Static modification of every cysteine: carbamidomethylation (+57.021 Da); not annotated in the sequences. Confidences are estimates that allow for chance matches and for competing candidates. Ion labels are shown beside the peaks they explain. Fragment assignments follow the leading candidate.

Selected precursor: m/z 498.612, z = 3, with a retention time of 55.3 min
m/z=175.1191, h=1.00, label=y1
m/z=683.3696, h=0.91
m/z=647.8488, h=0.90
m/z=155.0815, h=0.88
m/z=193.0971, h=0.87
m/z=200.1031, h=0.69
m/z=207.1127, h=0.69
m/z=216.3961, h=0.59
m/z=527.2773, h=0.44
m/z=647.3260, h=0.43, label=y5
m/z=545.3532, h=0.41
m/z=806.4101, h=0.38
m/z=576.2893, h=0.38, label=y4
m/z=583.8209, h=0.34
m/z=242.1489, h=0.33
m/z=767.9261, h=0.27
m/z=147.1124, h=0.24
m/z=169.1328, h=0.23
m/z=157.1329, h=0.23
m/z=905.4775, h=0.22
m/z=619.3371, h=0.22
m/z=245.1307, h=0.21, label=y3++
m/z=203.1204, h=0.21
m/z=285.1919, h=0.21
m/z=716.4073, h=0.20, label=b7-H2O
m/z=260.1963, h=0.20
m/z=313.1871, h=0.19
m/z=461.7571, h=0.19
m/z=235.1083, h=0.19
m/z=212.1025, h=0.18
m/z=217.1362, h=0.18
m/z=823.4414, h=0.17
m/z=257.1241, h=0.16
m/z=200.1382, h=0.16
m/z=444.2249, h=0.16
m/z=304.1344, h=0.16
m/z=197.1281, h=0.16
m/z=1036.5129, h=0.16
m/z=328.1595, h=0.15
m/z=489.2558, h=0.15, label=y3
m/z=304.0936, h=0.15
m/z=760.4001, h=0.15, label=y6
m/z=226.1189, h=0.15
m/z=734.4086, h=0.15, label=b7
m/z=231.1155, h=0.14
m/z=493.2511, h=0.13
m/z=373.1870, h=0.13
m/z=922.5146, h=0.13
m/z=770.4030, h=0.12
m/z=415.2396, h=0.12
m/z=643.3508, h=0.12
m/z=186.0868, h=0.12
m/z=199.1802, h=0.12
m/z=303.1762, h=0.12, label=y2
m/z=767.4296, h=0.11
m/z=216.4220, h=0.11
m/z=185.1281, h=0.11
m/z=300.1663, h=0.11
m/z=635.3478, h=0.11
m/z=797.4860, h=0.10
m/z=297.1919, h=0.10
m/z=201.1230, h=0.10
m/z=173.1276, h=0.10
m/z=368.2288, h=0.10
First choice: VLHSPSLLASWQR [confident]
Modified residues: none
Chemical formula: C68H108N20O18
Calculated mass: 1492.8150 Da
Matched intensity: 16%
Protein's organism: Bos taurus
Precursor neutral mass: 1492.814 Da
Peptide ends: one end was not made by the enzyme

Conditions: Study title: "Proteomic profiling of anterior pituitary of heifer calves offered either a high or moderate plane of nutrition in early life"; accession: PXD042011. The sample originates from Bos taurus. Digestion of the proteins employed trypsin. Acquisition details: instrument Q Exactive HF, fragmentation HCD.